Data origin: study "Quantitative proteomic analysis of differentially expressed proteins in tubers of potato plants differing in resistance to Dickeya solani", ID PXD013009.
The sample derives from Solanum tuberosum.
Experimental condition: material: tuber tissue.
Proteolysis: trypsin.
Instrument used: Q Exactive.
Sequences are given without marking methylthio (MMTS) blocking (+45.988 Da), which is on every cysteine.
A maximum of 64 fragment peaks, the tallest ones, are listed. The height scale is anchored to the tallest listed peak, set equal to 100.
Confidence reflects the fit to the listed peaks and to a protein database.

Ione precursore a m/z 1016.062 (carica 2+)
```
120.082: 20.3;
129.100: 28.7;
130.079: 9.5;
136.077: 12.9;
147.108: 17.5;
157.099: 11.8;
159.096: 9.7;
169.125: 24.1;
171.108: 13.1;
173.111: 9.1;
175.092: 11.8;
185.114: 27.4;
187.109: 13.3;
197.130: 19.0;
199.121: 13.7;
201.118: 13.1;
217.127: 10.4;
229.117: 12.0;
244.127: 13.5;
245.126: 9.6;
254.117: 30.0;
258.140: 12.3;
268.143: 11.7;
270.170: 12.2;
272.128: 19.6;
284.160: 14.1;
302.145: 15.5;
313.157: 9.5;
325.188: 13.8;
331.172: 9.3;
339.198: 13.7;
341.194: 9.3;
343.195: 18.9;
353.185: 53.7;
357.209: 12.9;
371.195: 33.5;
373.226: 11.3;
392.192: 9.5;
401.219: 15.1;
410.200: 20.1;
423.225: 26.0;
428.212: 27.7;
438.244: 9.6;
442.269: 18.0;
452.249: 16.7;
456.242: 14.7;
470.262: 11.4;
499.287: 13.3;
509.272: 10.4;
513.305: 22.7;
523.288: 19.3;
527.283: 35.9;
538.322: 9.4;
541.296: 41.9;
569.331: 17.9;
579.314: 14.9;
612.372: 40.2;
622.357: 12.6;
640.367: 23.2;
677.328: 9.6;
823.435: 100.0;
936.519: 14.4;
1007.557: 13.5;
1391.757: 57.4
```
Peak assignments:
823.44: y7
1391.76: y13
353.19: b4-H2O
541.30: int(PSSVGI)
612.37: a7
527.28: b6
371.20: b4
428.21: int(PSSVG)
423.23: y3
640.37: b7
120.08: F immonium
197.13: b2
343.20: a4
442.27: a5
569.33: int(PTSVAL)
452.25: b5-H2O
401.22: int(PFGV)
579.31: y5
456.24: int(PTSVA)
936.52: y8
284.16: b3
1007.56: y9
244.13: int(SVG)
499.29: a6
622.36: b7-H2O
470.26: b5
509.27: b6-H2O
677.33: int(PFGVFE)
Peptide candidates:
#1 VPSSVGIPTSVALPFGVFEK, probability 99%
Modified residues: none; Elemental formula: C96H151N21O27; Intensity explained: 58%; Order not shown by the fragments: V1-P2, P8-V11, P14-F15, G16-V17, F18-K20